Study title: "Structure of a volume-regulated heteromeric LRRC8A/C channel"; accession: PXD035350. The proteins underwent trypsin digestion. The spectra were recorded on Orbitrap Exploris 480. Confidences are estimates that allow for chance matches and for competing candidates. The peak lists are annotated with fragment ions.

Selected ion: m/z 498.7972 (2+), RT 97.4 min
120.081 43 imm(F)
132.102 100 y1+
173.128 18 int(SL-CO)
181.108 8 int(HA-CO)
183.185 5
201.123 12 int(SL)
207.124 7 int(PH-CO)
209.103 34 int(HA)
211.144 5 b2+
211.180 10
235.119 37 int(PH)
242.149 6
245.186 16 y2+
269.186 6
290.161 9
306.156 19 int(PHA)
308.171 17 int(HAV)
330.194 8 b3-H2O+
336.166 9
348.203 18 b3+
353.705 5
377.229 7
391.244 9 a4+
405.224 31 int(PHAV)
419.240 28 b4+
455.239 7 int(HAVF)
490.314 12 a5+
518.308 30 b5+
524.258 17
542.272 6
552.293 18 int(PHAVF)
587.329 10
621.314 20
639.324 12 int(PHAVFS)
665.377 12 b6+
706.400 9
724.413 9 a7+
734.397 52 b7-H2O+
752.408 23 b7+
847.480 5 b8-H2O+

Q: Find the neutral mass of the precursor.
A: Result 995.580 Da; calc: (m/z − 1.00728) × 2.

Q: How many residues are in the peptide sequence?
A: A total of 9 residues.

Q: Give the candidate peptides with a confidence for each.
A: IPHAVFSLL - 0.99

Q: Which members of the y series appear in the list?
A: y1 and y2.

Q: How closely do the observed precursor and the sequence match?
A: Taking 498.7975 as the calculated m/z, the error equals -0.6 ppm.

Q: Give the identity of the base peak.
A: The signal at m/z 132.102 is annotated y1+: the last residue (L), charge 1+.

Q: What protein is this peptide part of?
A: Volume-regulated anion channel subunit LRRC8C (LRRC8C, Q8TDW0, Homo sapiens), residues 604 to 612 (not unique: other genes encoding it, 1).